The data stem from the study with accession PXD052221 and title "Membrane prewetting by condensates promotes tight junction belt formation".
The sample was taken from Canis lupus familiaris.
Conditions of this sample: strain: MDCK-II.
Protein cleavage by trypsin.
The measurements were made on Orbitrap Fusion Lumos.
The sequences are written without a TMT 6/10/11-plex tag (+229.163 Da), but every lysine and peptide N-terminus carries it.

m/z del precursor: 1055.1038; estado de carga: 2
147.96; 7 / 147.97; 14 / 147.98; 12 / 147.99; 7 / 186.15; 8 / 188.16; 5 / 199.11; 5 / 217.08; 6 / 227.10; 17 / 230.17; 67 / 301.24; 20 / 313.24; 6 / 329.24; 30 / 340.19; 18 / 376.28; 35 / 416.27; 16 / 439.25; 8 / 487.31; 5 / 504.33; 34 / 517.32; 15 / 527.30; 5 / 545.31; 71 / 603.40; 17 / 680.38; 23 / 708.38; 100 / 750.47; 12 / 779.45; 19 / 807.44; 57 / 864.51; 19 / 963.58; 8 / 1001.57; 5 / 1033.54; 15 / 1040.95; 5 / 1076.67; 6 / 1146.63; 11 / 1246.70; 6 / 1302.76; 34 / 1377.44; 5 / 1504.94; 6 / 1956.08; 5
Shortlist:
#1 VSEYVPEIVNFVQK (firm)
Chemical formula: C93[13C]8H159N19[15N]2O27
Monoisotopic mass: 2108.1923 Da
Cleavages seen: 12 of 13
Precursor neutral mass: 2108.193 Da
Stretches of unproven order: P6-E7
Peak assignments: {"199.11": "PE-CO internal", "217.08": "SE internal", "227.10": "PE internal", "230.17": "cleaved tag", "301.24": "a1", "329.24": "b1", "340.19": "PEI internal", "376.28": "y1", "416.27": "b2", "439.25": "VPEI internal", "487.31": "y2-NH3", "504.33": "y2", "517.32": "a3", "527.30": "b3-H2O", "545.31": "b3", "603.40": "y3", "680.38": "a4", "708.38": "b4", "750.47": "y4", "779.45": "a5", "807.44": "b5", "864.51": "y5", "963.58": "y6", "1033.54": "b7", "1076.67": "y7", "1146.63": "b8", "1302.76": "y9"}